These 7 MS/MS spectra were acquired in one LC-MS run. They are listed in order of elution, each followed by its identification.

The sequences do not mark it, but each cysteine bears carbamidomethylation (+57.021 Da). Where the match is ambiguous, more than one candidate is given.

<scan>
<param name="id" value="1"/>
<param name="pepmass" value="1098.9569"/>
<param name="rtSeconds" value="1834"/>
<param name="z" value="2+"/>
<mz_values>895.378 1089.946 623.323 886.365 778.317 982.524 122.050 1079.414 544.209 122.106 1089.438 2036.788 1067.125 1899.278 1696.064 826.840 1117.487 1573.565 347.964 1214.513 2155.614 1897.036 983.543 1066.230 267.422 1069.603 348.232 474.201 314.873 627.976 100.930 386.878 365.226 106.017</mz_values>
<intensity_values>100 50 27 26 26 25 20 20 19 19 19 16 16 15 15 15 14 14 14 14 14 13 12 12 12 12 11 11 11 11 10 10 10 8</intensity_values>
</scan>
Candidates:
1. YAGDHPHGEDYSEDYRER via the M+1 peak	strong, 90%
Formula: C93H126N28O35; Intensity explained: 54%; Backbone bonds with an ion: 5 of 17; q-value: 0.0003; Protein match: Uncharacterized protein (AXG93_203s1140, A0A176VIS7); Measured neutral mass: 2195.899 Da (M+1 peak)
Peak annotations: 623.32 y4+, 1117.49 y8+, 826.84 y13++, 895.38 y14++ +H, 544.21 b5+, 778.32 b7+ +PH, 1079.41 b10+ +GED, 1573.57 b14+, 1214.51 y9-H2O+, 886.37 y14-H2O++, 1089.44 parent-H2O++, 1089.95 parent-NH3++

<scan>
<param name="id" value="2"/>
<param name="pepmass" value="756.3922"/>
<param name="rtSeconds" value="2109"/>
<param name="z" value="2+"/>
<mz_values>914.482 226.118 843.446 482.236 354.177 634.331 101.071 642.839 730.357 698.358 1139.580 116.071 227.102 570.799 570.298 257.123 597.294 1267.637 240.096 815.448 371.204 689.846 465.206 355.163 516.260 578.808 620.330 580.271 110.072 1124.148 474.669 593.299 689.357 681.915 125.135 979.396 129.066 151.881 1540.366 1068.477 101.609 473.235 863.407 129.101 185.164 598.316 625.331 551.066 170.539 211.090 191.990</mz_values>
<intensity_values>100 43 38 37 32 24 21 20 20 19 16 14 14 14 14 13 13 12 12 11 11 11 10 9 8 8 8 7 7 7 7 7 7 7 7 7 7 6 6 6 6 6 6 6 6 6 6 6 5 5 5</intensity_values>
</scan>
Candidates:
1. VLADHGHIAPQQQP via the M+1 peak	very strong, 99%
Formula: C66H103N21O20; Intensity explained: 73%; Backbone bonds with an ion: 7 of 13; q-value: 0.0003; Measured neutral mass: 1510.770 Da (M+1 peak)
Peak annotations: 116.07 y1+ +P, 597.29 y5+, 593.30 b6+, 730.36 b7+ +H, 843.45 b8+ +I, 914.48 b9+ +A, 1139.58 b11+ +PQ, 570.30 b11++, 1267.64 b12+ +Q, 634.33 b12++, 698.36 b13++ +Q, 226.12 y2-H2O+, 227.10 y2-NH3+, 354.18 y3-H2O+, 355.16 y3-NH3+, 482.24 y4-H2O+, 580.27 y5-NH3+, 625.33 b12-H2O++, 689.36 b13-H2O++, 689.85 b13-NH3++, 185.16 a2+, 815.45 a8+, 257.12 int(QQ), 101.07 immonium Q, 110.07 immonium H, 570.80 b11++ isotope

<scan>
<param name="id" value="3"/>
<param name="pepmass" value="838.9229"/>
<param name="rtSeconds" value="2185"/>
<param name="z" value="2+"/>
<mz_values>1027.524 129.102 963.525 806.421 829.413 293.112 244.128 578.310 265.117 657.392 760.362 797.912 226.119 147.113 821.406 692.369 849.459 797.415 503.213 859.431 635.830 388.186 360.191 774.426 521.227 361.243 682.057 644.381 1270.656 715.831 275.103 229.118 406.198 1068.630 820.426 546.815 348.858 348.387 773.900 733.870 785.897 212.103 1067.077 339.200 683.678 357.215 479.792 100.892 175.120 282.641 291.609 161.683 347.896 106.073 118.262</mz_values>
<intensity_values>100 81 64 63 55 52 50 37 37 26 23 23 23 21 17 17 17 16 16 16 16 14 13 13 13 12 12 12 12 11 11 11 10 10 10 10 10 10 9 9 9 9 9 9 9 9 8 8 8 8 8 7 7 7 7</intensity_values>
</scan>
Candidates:
1. EYLDKPAVHETM[+15.9949]VK via the M+1 peak	strong, 95%
2. EYLDKPAVH[+15.9949]ETMVK via the M+1 peak	very weak, 5%
These differ only in where the modification sits.
Formula: C74H118N18O24S; Intensity explained: 68%; Backbone bonds with an ion: 9 of 13; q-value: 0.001; Protein match: Clathrin adaptor alpha/beta/gamma-adaptin appendage Ig-like subdomain domain-containing protein (AXG93_4102s1020, A0A176VW45); Measured neutral mass: 1675.831 Da (M+1 peak)
Peak annotations for the leading candidate: 147.11 y1+ +K, 760.36 y6+, 859.43 y7+ +V, 1027.52 y9+ +PA, 578.31 y10++ +K, 1270.66 y11+ +D, 635.83 y11++, 692.37 y12++ +L, 773.90 y13++ +Y, 293.11 b2+ +EY, 406.20 b3+ +L, 521.23 b4+ +D, 715.83 b12++, 129.10 y1-H2O+, 963.53 y9-CH4SO+, 275.10 b2-H2O+, 388.19 b3-H2O+, 503.21 b4-H2O+, 265.12 a2+, 806.42 parent-CH4SO++, 829.41 parent-H2O++, 229.12 int(LD), 244.13 int(DK), 357.22 int(LDK)

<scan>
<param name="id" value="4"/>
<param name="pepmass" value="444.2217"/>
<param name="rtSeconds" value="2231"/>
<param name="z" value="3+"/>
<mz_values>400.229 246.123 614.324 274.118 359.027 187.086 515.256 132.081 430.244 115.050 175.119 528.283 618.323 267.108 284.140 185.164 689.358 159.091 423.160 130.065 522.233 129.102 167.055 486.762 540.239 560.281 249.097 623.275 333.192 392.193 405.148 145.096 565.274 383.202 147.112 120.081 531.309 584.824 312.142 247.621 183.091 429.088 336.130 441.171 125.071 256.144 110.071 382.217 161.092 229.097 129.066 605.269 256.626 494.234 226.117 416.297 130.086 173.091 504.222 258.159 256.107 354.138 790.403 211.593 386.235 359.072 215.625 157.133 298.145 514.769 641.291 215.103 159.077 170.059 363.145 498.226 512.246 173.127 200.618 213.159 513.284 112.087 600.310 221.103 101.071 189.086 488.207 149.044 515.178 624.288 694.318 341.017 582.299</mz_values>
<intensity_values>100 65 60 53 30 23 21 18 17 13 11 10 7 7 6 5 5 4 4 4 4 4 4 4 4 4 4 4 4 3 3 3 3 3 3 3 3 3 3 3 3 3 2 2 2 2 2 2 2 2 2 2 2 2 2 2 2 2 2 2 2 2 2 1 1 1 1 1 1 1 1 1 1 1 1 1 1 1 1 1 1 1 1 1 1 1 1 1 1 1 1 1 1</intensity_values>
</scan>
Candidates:
1. EHSSVTASTPWK via the M+1 peak	strong, 90%
Formula: C58H88N16O20; Intensity explained: 15%; Backbone bonds with an ion: 9 of 11; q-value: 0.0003; Measured neutral mass: 1329.643 Da (M+1 peak)
Peak annotations: 147.11 y1+ +K, 333.19 y2+ +W, 430.24 y3+ +P, 215.63 y3++, 618.32 y5+ +ST, 689.36 y6+ +A, 790.40 y7+ +T, 267.11 b2+ +EH, 354.14 b3+ +S, 441.17 b4+ +S, 540.24 b5+ +V, 641.29 b6+ +T, 129.10 y1-H2O+, 130.09 y1-NH3+, 513.28 y4-H2O+, 600.31 y5-H2O+, 249.10 b2-H2O+, 336.13 b3-H2O+, 423.16 b4-H2O+, 522.23 b5-H2O+, 623.28 b6-H2O+, 312.14 b6-H2O++, 694.32 b7-H2O+, 512.25 a5+, 110.07 immonium H, 159.09 immonium W

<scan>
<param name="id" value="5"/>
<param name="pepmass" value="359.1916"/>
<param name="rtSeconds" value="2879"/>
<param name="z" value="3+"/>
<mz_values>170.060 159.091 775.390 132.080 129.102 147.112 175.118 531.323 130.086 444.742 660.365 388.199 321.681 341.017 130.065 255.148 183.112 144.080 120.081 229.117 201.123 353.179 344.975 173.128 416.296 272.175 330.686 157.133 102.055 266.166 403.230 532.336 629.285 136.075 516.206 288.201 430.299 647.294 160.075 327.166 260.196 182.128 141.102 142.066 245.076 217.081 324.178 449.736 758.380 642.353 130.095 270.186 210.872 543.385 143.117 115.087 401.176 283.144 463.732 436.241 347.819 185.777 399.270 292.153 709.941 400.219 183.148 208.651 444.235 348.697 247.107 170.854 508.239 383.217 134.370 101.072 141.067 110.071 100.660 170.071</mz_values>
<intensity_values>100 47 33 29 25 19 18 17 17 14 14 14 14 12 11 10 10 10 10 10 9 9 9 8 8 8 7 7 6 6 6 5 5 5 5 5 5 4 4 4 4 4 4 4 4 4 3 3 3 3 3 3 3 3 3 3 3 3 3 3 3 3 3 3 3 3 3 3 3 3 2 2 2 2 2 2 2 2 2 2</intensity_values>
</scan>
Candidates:
1. WLDEDRLK via the M+1 peak	very strong, 99%
Formula: C48H75N13O15; Intensity explained: 41%; Backbone bonds with an ion: 7 of 7; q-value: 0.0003; Protein match: Nuclear speckle splicing regulatory protein 1 N-terminal domain-containing protein (AXG93_4620s1180, A0A176VWW6); Measured neutral mass: 1074.553 Da (M+1 peak)
Peak annotations: 147.11 y1+ +K, 260.20 y2+ +L, 416.30 y3+ +R, 208.65 y3++, 531.32 y4+ +D, 266.17 y4++, 660.37 y5+ +E, 330.69 y5++, 775.39 y6+ +D, 388.20 y6++, 444.74 y7++ +L, 129.10 y1-H2O+, 130.09 y1-NH3+, 399.27 y3-NH3+, 642.35 y5-H2O+, 321.68 y5-H2O++, 272.18 a2+, 353.18 parent-NH3+++, 401.18 int(EDR), 516.21 int(DEDR), 102.06 immonium E, 159.09 immonium W

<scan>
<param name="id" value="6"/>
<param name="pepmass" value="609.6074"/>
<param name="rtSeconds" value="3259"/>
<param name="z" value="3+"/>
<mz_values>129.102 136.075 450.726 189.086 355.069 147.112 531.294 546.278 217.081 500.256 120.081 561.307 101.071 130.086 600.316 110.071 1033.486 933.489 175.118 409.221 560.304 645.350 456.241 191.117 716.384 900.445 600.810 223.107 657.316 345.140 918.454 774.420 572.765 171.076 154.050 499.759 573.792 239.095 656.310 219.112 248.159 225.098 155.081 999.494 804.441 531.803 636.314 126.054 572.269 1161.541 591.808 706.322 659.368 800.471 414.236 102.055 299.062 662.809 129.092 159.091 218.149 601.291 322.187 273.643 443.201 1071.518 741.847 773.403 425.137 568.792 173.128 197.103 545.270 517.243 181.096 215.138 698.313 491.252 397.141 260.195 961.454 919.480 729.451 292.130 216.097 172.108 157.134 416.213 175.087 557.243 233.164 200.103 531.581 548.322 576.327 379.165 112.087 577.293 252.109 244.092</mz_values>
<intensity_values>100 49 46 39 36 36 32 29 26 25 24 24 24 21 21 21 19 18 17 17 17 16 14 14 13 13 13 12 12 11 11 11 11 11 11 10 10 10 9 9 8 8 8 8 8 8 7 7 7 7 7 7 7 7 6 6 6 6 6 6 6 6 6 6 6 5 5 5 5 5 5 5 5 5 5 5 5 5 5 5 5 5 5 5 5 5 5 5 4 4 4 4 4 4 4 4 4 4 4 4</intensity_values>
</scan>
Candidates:
1. SEQASYQDW[+15.9949]AVHSFR	strong, 90%
Formula: C80H111N23O27; Intensity explained: 38%; Backbone bonds with an ion: 13 of 14; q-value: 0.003; Measured neutral mass: 1825.800 Da
Peak annotations: 175.12 y1+ +R, 322.19 y2+ +F, 409.22 y3+ +S, 546.28 y4+ +H, 273.64 y4++, 645.35 y5+ +V, 716.38 y6+ +A, 918.45 y7+ +W[+15.9949], 1033.49 y8+ +D, 517.24 y8++, 1161.54 y9+ +Q, 662.81 y10++ +Y, 706.32 y11++ +S, 741.85 y12++ +A, 217.08 b2+ +SE, 345.14 b3+ +Q, 900.45 y7-H2O+, 450.73 y7-H2O++, 572.27 y9-H2O++, 572.77 y9-NH3++, 189.09 a2+, 101.07 immonium Q, 102.06 immonium E, 110.07 immonium H, 112.09 immonium R-NH3, 120.08 immonium F, 136.08 immonium Y, 159.09 immonium W

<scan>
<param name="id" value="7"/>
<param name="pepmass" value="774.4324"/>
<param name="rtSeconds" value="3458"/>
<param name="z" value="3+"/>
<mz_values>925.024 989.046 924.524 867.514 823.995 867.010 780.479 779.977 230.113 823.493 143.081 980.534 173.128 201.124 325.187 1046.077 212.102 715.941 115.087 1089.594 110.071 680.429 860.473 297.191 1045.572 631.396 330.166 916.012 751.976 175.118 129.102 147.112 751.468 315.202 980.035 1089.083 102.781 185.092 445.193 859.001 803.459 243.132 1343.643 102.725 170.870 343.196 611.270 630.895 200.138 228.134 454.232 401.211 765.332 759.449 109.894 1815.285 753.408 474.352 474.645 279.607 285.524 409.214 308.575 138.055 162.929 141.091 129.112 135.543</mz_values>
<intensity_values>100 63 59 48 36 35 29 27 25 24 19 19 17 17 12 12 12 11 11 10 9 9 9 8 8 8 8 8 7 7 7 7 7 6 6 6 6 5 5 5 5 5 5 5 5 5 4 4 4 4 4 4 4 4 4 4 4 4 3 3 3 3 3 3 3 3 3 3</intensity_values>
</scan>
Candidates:
1. AASLEDSSGAAVAVVRPAPARPVK via the M+2 peak	very strong, 99%
Formula: C100H171N31O32; Intensity explained: 69%; Backbone bonds with an ion: 12 of 23; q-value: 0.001; Protein match: C2H2-type domain-containing protein (AXG93_2189s1090, A0A176WSI0); Measured neutral mass: 2320.275 Da (M+2 peak)
Peak annotations: 147.11 y1+ +K, 630.90 y12++, 680.43 y13++ +V, 715.94 y14++ +A, 751.47 y15++ +A, 779.98 y16++ +G, 823.49 y17++ +S, 867.01 y18++ +S, 924.52 y19++ +D, 143.08 b2+ +AA, 230.11 b3+ +S, 343.20 b4+ +L, 129.10 y1-H2O+, 916.01 y19-NH3++, 212.10 b3-H2O+, 325.19 b4-H2O+, 454.23 b5-H2O+, 115.09 a2+, 315.20 a4+, 173.13 int(SL-CO), 201.12 int(SL), 243.13 int(LE), 330.17 int(SLE), 445.19 int(SLED), 129.11 immonium R, 631.40 y12++ isotope, 751.98 y15++ isotope, 780.48 y16++ isotope, 824.00 y17++ isotope, 867.51 y18++ isotope, 925.02 y19++ isotope

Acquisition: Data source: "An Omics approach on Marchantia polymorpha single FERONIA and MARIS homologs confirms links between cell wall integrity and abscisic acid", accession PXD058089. Sampled organism(s): Marchantia polymorpha. Conditions of this sample: run type: fraction series; material: thallus with rhizoids; pooled conditions: Tak-1, Tak-2, Mpfer-1, Mpmri-1; extract: strong cation exchange fractionation; fraction: SCX fraction 8. The proteins had been digested by trypsin. The spectra come from Q Exactive Plus, and fragmentation was by HCD.